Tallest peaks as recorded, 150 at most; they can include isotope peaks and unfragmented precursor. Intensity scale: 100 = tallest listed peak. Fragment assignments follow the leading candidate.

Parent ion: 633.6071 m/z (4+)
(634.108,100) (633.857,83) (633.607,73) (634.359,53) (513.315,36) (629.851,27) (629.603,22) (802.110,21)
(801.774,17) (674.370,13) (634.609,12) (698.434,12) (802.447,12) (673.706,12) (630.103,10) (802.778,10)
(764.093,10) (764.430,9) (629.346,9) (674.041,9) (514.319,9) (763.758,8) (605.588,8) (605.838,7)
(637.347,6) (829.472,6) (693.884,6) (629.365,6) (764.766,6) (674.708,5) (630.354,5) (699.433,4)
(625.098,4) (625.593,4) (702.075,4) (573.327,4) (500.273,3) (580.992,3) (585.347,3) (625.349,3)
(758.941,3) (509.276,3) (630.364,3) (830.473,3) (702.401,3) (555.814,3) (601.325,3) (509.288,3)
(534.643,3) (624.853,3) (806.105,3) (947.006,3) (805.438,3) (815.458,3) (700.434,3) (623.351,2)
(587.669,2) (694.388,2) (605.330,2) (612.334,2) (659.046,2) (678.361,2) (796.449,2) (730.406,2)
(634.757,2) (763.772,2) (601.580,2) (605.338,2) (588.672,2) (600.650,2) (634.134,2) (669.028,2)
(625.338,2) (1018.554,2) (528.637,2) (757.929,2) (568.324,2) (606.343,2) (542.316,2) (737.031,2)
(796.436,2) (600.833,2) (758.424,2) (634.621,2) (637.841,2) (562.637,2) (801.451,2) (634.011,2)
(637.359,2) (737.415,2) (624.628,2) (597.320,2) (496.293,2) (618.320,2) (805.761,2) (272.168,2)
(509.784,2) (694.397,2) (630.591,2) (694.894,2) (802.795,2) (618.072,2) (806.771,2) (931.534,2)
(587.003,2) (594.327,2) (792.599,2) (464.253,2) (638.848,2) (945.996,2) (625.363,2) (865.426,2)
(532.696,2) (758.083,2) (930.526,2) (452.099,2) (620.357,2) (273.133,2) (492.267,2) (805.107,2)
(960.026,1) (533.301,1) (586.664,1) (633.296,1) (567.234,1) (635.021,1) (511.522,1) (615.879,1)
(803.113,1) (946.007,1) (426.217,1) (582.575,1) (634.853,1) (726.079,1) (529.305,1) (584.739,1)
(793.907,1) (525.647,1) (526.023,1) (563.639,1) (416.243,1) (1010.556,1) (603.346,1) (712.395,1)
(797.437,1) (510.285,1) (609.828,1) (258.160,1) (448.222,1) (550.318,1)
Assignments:
mz,ion
513.315,y4
698.434,y6
829.472,y7
930.526,y8
509.276,y9^2
573.327,y10^2
659.046,y17^3
763.758,y19^3
801.774,y20^3
601.580,y20^4
555.814,b9^2
637.347,b10^2
693.884,b11^2
757.929,b12^2
801.451,b13^2
534.643,b13^3
568.324,b14^3
946.007,b16^2
673.706,b17^3
496.293,y4-NH3
500.273,y9-H2O^2
702.401,y12-H2O^2
758.941,y13-H2O^2
629.346,prec-NH3^4
633.607,prec^4
448.222,internal-KSTM
514.319,y4 isotope
629.603,prec-NH3^4 isotope
629.851,prec-NH3^4 2nd isotope
630.103,prec-NH3^4 3rd isotope
633.857,prec^4 isotope
634.108,prec^4 2nd isotope
634.359,prec^4 3rd isotope
674.041,b17^3 isotope
674.370,b17^3 2nd isotope
674.708,b17^3 3rd isotope
694.388,b11^2 isotope
694.894,b11^2 2nd isotope
699.433,y6 isotope
700.434,y6 2nd isotope
758.424,b12^2 isotope
764.093,y19^3 isotope
764.430,y19^3 2nd isotope
764.766,y19^3 3rd isotope
802.110,y20^3 isotope
802.447,y20^3 2nd isotope
802.778,y20^3 3rd isotope
830.473,y7 isotope
931.534,y8 isotope
Possible sequences:
1) KNWQNVRALYIKSTMGKPQRL: 99%
Modified residues: none
Formula: C113H187N35O29S
Monoisotopic mass: 2530.3955 Da
Precursor error: +1.5 ppm
Bond coverage: 12 of 20
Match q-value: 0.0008
Species: Mus musculus

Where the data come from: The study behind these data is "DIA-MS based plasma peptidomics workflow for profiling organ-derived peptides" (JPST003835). The sample material stems from Mus musculus. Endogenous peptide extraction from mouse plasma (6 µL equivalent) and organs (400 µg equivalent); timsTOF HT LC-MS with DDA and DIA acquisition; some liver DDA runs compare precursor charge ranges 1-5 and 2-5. Experimental condition: material: pancreas; extract: endogenous peptide extract. The experiment did not involve protease digestion of the sample. The instrument in this experiment was timsTOF HT.